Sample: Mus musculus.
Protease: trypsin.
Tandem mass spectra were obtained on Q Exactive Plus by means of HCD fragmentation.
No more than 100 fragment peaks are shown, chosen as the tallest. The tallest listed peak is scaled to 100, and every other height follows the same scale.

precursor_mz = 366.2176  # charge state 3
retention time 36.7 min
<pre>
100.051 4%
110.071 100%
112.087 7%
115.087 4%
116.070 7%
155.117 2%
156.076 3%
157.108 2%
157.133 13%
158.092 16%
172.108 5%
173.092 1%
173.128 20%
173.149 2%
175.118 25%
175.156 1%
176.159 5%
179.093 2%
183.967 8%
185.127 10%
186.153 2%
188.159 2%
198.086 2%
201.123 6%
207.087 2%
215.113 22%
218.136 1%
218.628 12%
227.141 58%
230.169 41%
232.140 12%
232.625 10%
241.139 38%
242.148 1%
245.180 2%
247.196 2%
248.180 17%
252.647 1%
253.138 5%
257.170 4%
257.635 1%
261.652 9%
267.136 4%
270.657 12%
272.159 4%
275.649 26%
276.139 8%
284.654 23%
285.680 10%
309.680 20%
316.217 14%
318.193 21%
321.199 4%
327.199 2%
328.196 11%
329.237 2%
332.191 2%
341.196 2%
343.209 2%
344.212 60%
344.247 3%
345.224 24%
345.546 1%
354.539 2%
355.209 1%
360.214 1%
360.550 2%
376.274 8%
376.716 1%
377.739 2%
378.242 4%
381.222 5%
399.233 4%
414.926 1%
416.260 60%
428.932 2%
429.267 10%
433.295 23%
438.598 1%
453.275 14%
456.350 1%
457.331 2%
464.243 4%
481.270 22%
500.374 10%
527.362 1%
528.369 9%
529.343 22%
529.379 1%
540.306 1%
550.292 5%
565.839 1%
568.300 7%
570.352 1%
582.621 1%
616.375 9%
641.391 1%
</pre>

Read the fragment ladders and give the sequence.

The uncharged mass of the precursor at m/z 366.2176 (3+) is 1095.631 Da.

From a start of water plus a proton (19.018), the y ions read from the C-terminal end:
y1 175.118: +156.100 = R
y2 232.140: +57.022 = G
y3 345.224: +113.084 = L/I
y4 416.260: +71.036 = A
y5 529.343: +113.083 = L/I
y6 616.375: +87.032 = S
Gap between the last y ion and the whole peptide (MH+): 480.26 = tentatively H + N, after taking off the terminal +229.16, order unknown

b series, N-terminal end first, starting from the mass of a proton (1.007):
b1 344.212: +343.205 = N with the terminal +229.16
b2 481.270: +137.058 = H
b3 568.300: +87.030 = S

[TMT6plex]-NHSLALGR is the matched peptide, and its calculated mass is 1095.635 Da. These steps cannot tell L from I.

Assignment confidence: 99%
Assigned peaks: y1 at 175.118, y2 at 232.140, y3 at 345.224, y4 at 416.260, y5 at 529.343, y6 at 616.375, b1 at 344.212, b2 at 481.270, b2(2+) at 241.139, b3 at 568.300, b3(2+) at 284.654, b4(2+) at 341.196, b5(2+) at 376.716, y1-18 at 157.108, y1-17 at 158.092, y2-17 at 215.113, y3-17 at 328.196, y4-17 at 399.233, b2-17 at 464.243, b2-17(2+) at 232.625, b3-18 at 550.292, b3-18(2+) at 275.649, b3-17(2+) at 276.139, b4-18(2+) at 332.191, a1 at 316.217, a2 at 453.275, a3 at 540.306, precursor-18(3+) at 360.214, internal LA-28 at 157.133, internal SL-28 at 173.128, internal LA at 185.127, internal SL at 201.123, internal ALG at 242.148, internal SLA at 272.159, immonium H at 110.071, immonium R-17 at 112.087, intact tag at 230.169